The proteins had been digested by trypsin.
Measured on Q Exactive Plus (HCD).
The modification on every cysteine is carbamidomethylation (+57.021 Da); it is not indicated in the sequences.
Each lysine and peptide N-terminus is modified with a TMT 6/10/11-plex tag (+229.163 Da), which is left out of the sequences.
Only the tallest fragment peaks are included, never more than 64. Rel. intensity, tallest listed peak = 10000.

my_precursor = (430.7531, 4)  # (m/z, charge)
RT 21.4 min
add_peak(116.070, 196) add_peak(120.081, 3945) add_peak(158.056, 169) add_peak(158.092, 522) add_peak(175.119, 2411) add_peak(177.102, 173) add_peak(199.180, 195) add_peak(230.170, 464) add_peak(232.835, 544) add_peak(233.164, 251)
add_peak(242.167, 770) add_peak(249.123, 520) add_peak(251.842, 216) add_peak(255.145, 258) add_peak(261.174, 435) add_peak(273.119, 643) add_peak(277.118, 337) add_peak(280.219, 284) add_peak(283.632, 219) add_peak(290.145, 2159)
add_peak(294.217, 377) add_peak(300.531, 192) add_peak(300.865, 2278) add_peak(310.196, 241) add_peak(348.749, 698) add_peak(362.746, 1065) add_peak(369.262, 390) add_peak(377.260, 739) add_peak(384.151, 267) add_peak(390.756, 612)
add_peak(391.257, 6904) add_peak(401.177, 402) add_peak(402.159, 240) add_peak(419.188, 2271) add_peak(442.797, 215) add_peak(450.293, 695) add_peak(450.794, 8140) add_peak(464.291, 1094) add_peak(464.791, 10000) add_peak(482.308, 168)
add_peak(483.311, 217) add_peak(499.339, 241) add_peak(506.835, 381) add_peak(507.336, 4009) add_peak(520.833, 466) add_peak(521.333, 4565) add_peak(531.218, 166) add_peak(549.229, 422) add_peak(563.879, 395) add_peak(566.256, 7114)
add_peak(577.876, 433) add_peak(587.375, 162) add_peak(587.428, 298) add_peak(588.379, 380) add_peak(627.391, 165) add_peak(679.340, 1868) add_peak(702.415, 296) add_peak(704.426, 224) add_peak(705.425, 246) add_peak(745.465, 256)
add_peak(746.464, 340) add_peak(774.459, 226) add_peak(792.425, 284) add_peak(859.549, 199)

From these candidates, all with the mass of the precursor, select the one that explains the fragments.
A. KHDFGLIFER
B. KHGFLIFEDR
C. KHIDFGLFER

B, sequence KHGFLIFEDR. Looking at matched b and y ions, we get 5 for A, 17 for B and 5 for C.

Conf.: 99%
Matched peaks:
120.081  F immonium
158.092  y1-NH3
175.119  y1
230.170  intact tag
242.167  b2+++
249.123  int(FE-CO)
261.174  b3+++
273.119  y2-NH3
277.118  int(FE)
283.632  y4++
290.145  y2
294.217  b1++
310.196  b4+++
362.746  b2++
391.257  b3++
401.177  y3-H2O
402.159  y3-NH3
419.188  y3
464.791  b4++
521.333  b5++
549.229  y4-NH3
566.256  y4
577.876  b6++
587.428  b1
679.340  y5
792.425  y6